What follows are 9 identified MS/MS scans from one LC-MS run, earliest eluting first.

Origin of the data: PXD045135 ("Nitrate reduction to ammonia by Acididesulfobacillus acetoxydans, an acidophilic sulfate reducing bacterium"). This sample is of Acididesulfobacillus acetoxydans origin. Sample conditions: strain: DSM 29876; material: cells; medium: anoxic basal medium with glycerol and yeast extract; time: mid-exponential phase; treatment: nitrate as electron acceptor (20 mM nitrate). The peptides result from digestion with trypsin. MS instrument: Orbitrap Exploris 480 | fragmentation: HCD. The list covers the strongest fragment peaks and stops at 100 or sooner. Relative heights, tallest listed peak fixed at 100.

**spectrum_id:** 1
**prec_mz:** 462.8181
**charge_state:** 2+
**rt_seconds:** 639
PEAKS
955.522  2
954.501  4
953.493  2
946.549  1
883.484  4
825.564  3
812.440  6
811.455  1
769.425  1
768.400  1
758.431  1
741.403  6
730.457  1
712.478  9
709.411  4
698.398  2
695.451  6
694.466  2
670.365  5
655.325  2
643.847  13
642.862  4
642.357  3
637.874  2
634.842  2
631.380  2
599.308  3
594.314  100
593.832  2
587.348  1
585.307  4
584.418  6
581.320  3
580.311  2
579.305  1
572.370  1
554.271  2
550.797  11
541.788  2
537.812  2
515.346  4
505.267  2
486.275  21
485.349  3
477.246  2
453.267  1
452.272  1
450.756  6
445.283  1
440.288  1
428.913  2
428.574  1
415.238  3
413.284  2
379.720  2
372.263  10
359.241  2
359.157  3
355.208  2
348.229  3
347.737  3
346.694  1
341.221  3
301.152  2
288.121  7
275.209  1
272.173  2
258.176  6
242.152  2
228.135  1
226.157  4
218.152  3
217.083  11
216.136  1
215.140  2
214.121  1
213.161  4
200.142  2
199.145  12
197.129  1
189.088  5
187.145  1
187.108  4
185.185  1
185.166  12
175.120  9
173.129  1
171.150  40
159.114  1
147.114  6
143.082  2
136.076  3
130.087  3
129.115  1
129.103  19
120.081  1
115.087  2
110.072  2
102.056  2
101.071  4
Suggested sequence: VLQVLPKK (prob. 99%)
Order not fixed by the main ion series: none
Matched peaks: [(101.07, "immonium Q"), (129.10, "y1-H2O"), (130.09, "y1-NH3"), (147.11, "y1"), (185.17, "a2"), (213.16, "b2"), (275.21, "y2"), (341.22, "b3"), (348.23, "y6-NH3++"), (372.26, "y3"), (413.28, "y7++"), (440.29, "b4"), (485.35, "y4"), (584.42, "y5"), (695.45, "y6-NH3"), (712.48, "y6"), (825.56, "y7")]

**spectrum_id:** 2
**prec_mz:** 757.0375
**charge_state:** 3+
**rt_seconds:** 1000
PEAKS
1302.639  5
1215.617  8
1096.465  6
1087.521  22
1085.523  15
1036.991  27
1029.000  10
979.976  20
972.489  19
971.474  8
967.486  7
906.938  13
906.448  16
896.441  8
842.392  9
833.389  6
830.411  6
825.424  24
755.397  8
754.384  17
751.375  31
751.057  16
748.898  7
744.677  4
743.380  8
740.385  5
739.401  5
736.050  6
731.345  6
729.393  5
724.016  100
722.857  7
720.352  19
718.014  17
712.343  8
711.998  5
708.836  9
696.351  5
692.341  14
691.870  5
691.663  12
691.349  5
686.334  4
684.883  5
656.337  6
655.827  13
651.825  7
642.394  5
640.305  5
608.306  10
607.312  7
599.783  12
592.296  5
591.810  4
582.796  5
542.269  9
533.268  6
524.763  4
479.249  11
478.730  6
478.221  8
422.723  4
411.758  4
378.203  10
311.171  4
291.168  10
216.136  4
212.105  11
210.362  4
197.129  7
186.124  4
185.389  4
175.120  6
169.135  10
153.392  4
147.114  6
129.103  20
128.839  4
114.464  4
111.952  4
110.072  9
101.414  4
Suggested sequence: VPNFKEDHSKDFAFQTSSGK (prob. 99%)
Order not fixed by the main ion series: E6-D7, S18-G19
Matched peaks: [(110.07, "immonium H"), (129.10, "y1-H2O"), (147.11, "y1"), (169.14, "a2"), (186.12, "y2-H2O"), (197.13, "b2"), (212.11, "int. PN"), (216.14, "int. SK"), (291.17, "y3"), (311.17, "b3"), (378.20, "y4"), (478.22, "y9-NH3++"), (479.25, "y5"), (582.80, "b10-H2O++"), (591.81, "b10++"), (599.78, "y11-NH3++"), (607.31, "y6"), (608.31, "y11++"), (640.31, "b11-H2O++"), (651.83, "y12++"), (691.66, "y18+++"), (720.35, "y13++"), (722.86, "b12++"), (724.02, "y19+++"), (731.35, "int. PNFKED"), (751.38, "parent-NH3+++"), (754.38, "y7"), (825.42, "y8"), (830.41, "b7"), (833.39, "y15-H2O++"), (842.39, "y15++"), (906.45, "y16++"), (967.49, "b8"), (971.47, "y17-NH3++"), (972.49, "y9"), (979.98, "y17++"), (1036.99, "y18++"), (1085.52, "y19++"), (1087.52, "y10"), (1215.62, "y11"), (1302.64, "y12")]

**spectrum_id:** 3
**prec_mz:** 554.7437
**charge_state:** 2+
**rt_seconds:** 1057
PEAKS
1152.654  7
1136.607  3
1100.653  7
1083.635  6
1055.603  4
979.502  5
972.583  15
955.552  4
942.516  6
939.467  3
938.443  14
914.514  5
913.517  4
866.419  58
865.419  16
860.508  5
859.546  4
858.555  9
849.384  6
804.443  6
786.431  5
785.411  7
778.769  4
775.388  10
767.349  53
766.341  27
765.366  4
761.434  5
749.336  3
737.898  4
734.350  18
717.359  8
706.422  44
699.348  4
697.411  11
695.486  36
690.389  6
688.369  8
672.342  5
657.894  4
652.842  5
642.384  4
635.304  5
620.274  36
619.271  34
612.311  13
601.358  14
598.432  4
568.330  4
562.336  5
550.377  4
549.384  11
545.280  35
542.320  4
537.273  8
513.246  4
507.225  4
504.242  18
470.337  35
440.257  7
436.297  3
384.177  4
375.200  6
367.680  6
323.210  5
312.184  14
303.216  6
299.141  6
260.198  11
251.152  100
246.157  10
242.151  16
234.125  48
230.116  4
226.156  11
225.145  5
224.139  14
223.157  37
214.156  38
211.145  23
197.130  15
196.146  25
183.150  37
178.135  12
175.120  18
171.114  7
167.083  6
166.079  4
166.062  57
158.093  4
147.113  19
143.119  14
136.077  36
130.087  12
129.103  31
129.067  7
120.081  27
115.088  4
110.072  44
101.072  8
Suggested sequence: QMDPEEFGR (prob. 90%)
Order not fixed by the main ion series: Q1-M2, P4-G8
Matched peaks: [(101.07, "a1"), (120.08, "immonium F"), (158.09, "y1-NH3"), (175.12, "y1"), (367.68, "y6++"), (620.27, "y5-NH3"), (734.35, "y6"), (849.38, "y7")]
Probably mixed in: LHPLTQNYPKPLLK (3+, m/z 554.67): y1 147.11, b2 251.15, y2 260.20, y4 470.34, b5 562.34, y5 598.43, b6 690.39, y6 695.49, y8 972.58, y9 1100.65

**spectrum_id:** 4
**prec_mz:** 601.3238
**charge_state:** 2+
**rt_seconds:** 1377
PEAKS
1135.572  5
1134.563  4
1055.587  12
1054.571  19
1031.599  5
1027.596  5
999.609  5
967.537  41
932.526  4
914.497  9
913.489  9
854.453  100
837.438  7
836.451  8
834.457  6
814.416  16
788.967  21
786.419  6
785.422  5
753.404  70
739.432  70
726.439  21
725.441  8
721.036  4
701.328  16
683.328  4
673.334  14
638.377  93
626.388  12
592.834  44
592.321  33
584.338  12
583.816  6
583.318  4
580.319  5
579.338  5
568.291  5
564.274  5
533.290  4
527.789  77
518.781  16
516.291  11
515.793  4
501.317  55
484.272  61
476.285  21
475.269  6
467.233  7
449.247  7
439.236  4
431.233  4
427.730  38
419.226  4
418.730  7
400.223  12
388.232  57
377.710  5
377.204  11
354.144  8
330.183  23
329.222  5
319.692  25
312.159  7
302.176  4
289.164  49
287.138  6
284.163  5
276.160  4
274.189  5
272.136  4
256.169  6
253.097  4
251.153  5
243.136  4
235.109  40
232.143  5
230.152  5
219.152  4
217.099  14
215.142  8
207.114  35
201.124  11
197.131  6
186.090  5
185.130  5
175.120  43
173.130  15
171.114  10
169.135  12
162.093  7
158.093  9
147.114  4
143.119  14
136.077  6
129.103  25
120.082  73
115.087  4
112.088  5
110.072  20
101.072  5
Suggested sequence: FSLTDHLVGGR (prob. 99%)
Order not fixed by the main ion series: none
Matched peaks: [(110.07, "immonium H"), (112.09, "immonium R-NH3"), (120.08, "immonium F"), (158.09, "y1-NH3"), (173.13, "int. SL-CO"), (175.12, "y1"), (197.13, "int. LT-H2O"), (201.12, "int. SL"), (207.11, "a2"), (215.14, "int. LT"), (217.10, "b2-H2O"), (232.14, "y2"), (235.11, "b2"), (251.15, "int. HL"), (253.10, "int. DH"), (272.14, "y3-NH3"), (289.16, "y3"), (319.69, "y6++"), (330.18, "b3-H2O"), (354.14, "int. TDH"), (377.20, "y7++"), (388.23, "y4"), (427.73, "y8++"), (431.23, "b4-H2O"), (475.27, "y9-H2O++"), (484.27, "y9++"), (501.32, "y5"), (518.78, "y10-H2O++"), (527.79, "y10++"), (564.27, "b5"), (592.32, "parent-H2O++"), (638.38, "y6"), (673.33, "a6"), (701.33, "b6"), (753.40, "y7"), (786.42, "a7"), (814.42, "b7"), (854.45, "y8"), (913.49, "b8"), (914.50, "b8 isotope"), (967.54, "y9"), (1054.57, "y10")]

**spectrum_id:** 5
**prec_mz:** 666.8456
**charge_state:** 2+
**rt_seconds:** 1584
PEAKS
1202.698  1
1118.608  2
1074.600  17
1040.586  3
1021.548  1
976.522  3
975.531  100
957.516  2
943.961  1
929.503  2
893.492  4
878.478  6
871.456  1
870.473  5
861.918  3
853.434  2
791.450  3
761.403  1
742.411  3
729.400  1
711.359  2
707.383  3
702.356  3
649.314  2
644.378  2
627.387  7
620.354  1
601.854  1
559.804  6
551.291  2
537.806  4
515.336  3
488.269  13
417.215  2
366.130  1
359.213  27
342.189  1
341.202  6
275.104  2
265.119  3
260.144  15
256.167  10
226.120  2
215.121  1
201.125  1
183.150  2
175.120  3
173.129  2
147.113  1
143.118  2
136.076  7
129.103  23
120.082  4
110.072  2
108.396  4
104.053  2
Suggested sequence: EYGIQDPILER (prob. 90%)
Order not fixed by the main ion series: E1-Y2, G3-I4, P7-E10
Matched peaks: [(136.08, "immonium Y"), (175.12, "y1"), (265.12, "a2"), (275.10, "b2-H2O"), (627.39, "y5"), (742.41, "y6"), (853.43, "y7-NH3"), (870.47, "y7"), (1040.59, "y9")]
Probably mixed in: MKVPSFELQVR (2+, m/z 667.37): b2 260.14, b3 359.21, y4 515.34, y5 644.38, y6 791.45, y7 878.48, y8 975.53, y9 1074.60, y10 1202.70

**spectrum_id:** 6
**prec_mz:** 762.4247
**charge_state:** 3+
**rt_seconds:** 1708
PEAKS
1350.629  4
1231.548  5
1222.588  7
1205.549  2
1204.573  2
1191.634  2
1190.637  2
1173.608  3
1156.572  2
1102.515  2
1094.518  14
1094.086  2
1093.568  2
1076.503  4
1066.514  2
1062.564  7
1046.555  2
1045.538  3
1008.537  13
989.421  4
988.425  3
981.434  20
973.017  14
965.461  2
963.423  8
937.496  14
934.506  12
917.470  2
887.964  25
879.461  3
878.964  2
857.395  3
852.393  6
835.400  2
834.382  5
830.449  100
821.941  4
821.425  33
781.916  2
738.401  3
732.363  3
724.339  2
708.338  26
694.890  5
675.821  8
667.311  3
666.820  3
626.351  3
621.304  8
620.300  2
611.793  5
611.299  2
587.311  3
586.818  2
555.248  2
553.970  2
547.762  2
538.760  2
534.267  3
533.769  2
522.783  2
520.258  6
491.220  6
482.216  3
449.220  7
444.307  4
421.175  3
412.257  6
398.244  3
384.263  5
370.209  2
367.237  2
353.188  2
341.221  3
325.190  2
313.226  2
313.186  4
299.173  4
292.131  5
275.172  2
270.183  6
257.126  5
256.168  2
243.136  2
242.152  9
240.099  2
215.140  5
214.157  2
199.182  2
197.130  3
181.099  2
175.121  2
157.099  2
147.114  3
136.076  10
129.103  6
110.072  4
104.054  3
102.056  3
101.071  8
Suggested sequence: VGIAAVDPSSPYTGGAILGDRIR (prob. 90%)
Order not fixed by the main ion series: V1-G2, P11-D20, R21-I22
Matched peaks: [(129.10, "a2"), (136.08, "immonium Y"), (157.10, "b2"), (175.12, "y1"), (242.15, "int. GIA"), (256.17, "int. IAA"), (270.18, "b3"), (299.17, "int. GGAI"), (313.23, "a4"), (341.22, "b4"), (384.26, "a5"), (412.26, "b5"), (444.31, "y3"), (626.35, "b7"), (694.89, "y13++"), (738.40, "y14++"), (781.92, "y15++"), (821.94, "y16-NH3++"), (830.45, "y16++"), (878.96, "y17-H2O++"), (879.46, "b10-H2O"), (887.96, "y17++"), (937.50, "y18++"), (973.02, "y19++"), (1008.54, "y20++")]

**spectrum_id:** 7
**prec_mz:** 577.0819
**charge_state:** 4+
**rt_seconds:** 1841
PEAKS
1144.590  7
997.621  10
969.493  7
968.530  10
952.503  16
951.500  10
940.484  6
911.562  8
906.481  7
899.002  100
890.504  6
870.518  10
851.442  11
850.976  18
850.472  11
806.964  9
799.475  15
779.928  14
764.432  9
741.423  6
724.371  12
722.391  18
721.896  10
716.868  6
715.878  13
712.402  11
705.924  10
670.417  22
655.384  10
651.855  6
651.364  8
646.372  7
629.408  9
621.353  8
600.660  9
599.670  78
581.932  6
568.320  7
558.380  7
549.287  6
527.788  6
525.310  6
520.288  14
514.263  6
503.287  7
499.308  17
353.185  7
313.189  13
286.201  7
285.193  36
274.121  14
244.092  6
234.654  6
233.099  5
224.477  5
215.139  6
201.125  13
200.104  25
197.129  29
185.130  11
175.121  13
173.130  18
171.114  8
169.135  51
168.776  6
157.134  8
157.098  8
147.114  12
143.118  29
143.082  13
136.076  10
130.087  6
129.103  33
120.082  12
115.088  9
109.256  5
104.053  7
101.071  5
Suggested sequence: AAGIPVPSGLVAKEEDAAAAALKR (prob. 90%)
Order not fixed by the main ion series: P5-V6, G9-L10, V11-K13, E14-A18, A20-K23
Matched peaks: [(115.09, "a2"), (143.08, "b2"), (175.12, "y1"), (200.10, "b3"), (285.19, "a4"), (313.19, "b4"), (558.38, "y5"), (599.67, "y18+++"), (629.41, "y6"), (721.90, "y14++"), (806.96, "y16++"), (850.47, "y17++"), (850.98, "y17++ isotope"), (890.50, "y18-NH3++"), (899.00, "y18++"), (1144.59, "y11")]

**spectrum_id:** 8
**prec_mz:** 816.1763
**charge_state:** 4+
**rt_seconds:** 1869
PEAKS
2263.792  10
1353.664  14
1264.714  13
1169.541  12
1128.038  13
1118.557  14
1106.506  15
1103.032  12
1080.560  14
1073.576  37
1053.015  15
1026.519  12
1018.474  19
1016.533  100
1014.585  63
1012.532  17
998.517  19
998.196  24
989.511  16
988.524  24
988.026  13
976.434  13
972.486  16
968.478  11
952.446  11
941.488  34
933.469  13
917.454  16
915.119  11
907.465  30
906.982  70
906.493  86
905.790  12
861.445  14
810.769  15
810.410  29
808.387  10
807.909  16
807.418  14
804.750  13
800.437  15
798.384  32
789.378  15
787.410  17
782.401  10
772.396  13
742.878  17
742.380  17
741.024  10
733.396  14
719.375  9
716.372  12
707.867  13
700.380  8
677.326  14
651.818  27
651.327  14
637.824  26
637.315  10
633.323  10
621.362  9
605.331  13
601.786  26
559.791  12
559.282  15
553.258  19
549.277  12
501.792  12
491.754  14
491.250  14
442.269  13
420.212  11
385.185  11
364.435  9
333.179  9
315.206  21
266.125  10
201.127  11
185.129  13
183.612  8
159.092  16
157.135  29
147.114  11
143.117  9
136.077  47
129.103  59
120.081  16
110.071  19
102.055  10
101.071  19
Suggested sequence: AIKEYGAQQQIGYPDTAYHLPVITALSGEK (prob. 98%)
Order not fixed by the main ion series: A1-I2, K3-E4, G6-A7, P14-D15, T16-Y18, H19-L20, V22-L26, G28-E29
Matched peaks: [(101.07, "immonium Q"), (102.06, "immonium E"), (110.07, "immonium H"), (129.10, "y1-H2O"), (136.08, "immonium Y"), (147.11, "y1"), (157.14, "a2"), (185.13, "b2"), (333.18, "y3"), (385.19, "int. QQQ"), (420.21, "y4"), (442.27, "b4"), (559.28, "b10++"), (605.33, "b5"), (716.37, "b7-NH3"), (733.40, "b7"), (782.40, "b21+++"), (800.44, "y15++"), (861.45, "b8"), (906.49, "y17++"), (972.49, "b9-NH3"), (988.03, "y18++"), (988.52, "y18++ isotope"), (989.51, "b9"), (1014.59, "y10"), (1016.53, "y19++"), (1026.52, "y28+++"), (1264.71, "y12")]

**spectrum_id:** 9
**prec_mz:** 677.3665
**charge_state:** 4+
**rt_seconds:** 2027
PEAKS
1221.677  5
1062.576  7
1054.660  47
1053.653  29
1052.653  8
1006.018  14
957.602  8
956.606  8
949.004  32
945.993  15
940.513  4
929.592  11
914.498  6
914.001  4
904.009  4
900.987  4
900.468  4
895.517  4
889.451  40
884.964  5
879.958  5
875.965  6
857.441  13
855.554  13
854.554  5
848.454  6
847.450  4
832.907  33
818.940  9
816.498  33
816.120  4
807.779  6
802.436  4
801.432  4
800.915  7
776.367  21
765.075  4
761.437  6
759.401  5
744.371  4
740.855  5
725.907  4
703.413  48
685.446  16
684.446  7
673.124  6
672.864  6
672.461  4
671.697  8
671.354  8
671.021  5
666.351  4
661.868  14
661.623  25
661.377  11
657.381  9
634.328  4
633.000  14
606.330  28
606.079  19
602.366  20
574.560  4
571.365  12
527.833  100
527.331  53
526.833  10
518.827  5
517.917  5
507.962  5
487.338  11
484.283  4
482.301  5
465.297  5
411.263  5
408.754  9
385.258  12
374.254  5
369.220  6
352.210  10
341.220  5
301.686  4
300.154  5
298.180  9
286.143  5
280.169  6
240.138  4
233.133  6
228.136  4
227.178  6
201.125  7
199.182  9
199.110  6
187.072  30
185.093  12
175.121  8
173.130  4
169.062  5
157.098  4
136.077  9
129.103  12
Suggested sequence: M[+15.9949]LM[+15.9949]TKDDLTRDQALLLLTDLAKR (prob. 90%)
Order not fixed by the main ion series: M1-L2, M3-Q12, A21-K22
Matched peaks: [(175.12, "y1"), (233.13, "a2"), (301.69, "y5++"), (352.21, "y6++"), (374.25, "y3"), (408.75, "y7++"), (465.30, "y8++"), (487.34, "y4"), (517.92, "b13+++"), (602.37, "y5"), (661.38, "parent-CH4SO++++"), (661.62, "parent-CH4SO++++ isotope"), (661.87, "parent-CH4SO++++ 2nd isotope"), (672.86, "parent-H2O++++"), (673.12, "parent-NH3++++"), (703.41, "y6"), (740.86, "b12++"), (776.37, "b13++"), (816.12, "y21+++"), (816.50, "y7"), (832.91, "b14++"), (889.45, "b15++"), (929.59, "y8"), (945.99, "b16++")]
Probably mixed in: EGIPTGLLSVPLR (2+, m/z 676.41): b2 187.07, y3 385.26, y6 684.45, y8 854.55, y10 1052.65